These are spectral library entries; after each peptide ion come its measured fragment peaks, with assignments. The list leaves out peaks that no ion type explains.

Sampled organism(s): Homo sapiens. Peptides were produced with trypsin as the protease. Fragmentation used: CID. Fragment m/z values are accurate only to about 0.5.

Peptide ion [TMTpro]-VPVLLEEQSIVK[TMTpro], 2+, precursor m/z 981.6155
<pre>
• 376.34;343 a1
• 404.36;999 b1
• 405.32;245 b1 M+1
• 451.35;797 y1
• 550.47;404 y2
• 713.63;208 b4
• 750.62;210 y4
• 878.52;172 y5
• 1559.06;414 y11
</pre>
How sure: 99%